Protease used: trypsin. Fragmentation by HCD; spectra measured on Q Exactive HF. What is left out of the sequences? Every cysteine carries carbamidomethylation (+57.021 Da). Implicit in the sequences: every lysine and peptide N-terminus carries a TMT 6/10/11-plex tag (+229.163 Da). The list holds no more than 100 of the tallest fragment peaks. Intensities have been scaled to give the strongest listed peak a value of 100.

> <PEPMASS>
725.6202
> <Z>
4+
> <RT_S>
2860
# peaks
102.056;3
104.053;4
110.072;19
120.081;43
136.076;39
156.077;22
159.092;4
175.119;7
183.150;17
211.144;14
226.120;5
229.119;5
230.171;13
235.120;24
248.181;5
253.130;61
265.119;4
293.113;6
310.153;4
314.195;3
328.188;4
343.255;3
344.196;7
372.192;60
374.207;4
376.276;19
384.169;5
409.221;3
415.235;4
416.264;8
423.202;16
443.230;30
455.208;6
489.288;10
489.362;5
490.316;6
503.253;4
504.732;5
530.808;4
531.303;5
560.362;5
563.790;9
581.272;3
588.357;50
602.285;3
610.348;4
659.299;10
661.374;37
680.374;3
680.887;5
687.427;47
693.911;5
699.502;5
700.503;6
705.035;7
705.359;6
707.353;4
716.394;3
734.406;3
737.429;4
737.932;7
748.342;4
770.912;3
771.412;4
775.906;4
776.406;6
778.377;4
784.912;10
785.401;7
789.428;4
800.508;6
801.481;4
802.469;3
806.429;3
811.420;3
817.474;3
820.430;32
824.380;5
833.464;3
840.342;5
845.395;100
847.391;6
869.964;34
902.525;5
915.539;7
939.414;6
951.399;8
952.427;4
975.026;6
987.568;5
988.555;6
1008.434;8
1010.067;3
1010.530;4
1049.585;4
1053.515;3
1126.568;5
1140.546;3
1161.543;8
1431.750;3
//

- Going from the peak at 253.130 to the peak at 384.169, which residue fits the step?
  Difference 131.039, in line with methionine (M) (residue mass 131.040).

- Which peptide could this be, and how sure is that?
  - TTGVVLDSGDGVTHAVPIYEGFAMPH 99%

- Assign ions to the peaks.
  253.130 [y2]; 588.357 [b4]; 687.427 [b5]; 120.081 [imm. F]; 136.076 [imm. Y]; 869.964 [b16++]; 820.430 [b15++]; 235.120 [y2-H2O]; 156.077 [y1]; 110.072 [imm. H]; 183.150 [internal PI-CO]; 211.144 [internal PI]; 230.171 [tag ion]; 659.299 [y6]; 489.288 [b3]; 784.912 [b14++]; 1161.543 [y10]; 951.399 [y8]; 915.539 [b7]; 455.208 [y4]; 800.508 [b6]; 975.026 [b18++]; 293.113 [internal YE]; 776.406 [b14-H2O++ M+1]; 384.169 [y3]; 560.362 [a4]; 229.119 [internal LD]; 328.188 [internal VLD]; 503.253 [internal PIYE]; 310.153 [internal THA]; 104.053 [imm. M]; 374.207 [internal PIY]; 265.119 [internal YE-CO]; 775.906 [b14-H2O++]; 102.056 [imm. E]; 1431.750 [b13]; 811.420 [b15-H2O++]; 581.272 [y10++]; 409.221 [internal VTHA]